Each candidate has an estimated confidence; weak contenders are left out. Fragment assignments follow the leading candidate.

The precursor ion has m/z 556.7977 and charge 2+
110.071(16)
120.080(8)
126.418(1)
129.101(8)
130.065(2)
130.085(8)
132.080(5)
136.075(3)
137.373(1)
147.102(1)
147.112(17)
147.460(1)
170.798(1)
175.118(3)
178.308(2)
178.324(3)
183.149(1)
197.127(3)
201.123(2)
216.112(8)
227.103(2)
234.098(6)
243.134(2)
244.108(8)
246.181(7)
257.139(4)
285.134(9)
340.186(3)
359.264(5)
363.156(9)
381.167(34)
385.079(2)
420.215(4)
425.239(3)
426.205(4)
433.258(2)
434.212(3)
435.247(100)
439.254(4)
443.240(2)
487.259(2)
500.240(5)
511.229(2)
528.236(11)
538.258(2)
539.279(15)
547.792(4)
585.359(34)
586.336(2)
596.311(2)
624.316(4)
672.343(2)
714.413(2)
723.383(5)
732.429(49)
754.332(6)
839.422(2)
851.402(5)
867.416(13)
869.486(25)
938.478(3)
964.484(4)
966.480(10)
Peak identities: 110.07 Imm-H, 120.08 Imm-F, 129.10 y1-H2O, 130.09 y1-NH3, 147.11 y1, 216.11 a2, 227.10 int(PE), 243.13 int(EL), 244.11 b2, 246.18 y2, 257.14 int(HF-CO), 285.13 int(HF), 340.19 int(PEL), 359.26 y3, 363.16 b3-H2O, 381.17 b3, 434.21 b7^2, 435.25 y7^2, 439.25 int(PELV), 500.24 a4, 511.23 int(HFPE), 528.24 b4, 547.79 precursor-H2O^2, 585.36 y5, 714.41 y6-H2O, 732.43 y6, 754.33 b6, 839.42 a7, 867.42 b7, 869.49 y7, 966.48 b8
Top hit: GWHFPELVK
Estimated confidence: confident
Formula: C55H77N13O12; Calculated monoisotopic mass: 1111.5815 Da; Explained intensity: 81%; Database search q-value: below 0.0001; Termini: one end was not made by the enzyme; Residues the ladder does not order: G1-W2, P5-E6

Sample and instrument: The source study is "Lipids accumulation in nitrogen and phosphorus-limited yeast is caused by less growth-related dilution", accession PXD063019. The study's record names Yarrowia lipolytica and Rhodotorula toruloides. The proteins underwent trypsin digestion. Fragmentation | HCD.